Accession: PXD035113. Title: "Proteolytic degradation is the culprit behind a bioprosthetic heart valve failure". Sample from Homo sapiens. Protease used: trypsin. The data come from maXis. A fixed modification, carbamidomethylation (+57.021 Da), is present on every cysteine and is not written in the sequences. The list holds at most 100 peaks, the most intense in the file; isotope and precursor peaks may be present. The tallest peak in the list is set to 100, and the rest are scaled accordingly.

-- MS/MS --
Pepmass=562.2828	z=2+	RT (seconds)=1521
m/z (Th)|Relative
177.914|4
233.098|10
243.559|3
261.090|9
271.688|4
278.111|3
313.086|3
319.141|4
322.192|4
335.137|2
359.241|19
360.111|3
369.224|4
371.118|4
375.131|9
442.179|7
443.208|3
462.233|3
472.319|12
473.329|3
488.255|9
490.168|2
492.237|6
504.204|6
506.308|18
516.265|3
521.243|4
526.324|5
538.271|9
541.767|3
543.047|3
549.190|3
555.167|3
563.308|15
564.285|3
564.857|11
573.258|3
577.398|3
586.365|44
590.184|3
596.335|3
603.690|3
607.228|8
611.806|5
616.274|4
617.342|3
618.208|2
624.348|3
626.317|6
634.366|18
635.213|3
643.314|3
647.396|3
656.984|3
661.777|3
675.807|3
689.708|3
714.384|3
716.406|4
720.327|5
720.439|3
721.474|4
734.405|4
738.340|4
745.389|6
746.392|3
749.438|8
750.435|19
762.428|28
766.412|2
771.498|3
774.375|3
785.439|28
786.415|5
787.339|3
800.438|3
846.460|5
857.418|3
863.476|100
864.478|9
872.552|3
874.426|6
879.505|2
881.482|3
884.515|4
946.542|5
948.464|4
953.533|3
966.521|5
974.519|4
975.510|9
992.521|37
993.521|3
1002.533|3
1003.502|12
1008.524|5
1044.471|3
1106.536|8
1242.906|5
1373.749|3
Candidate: MENYNIALR 0.99
PTMs: none; Formula: C48H78N14O15S; Monoisotopic mass: 1122.5492 Da; Intensity explained: 39%; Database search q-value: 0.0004; Measured neutral mass: 1122.551 Da
Fragment assignments:
359.241: y3
472.319: y4
586.365: y5
749.438: y6
863.476: y7
992.521: y8
261.090: b2
375.131: b3
846.460: y7-NH3
974.519: y8-H2O
488.255: y8-NH3++
635.213: b5-NH3
233.098: a2
462.233: internal YNIA
864.478: y7 isotope
993.521: y8 isotope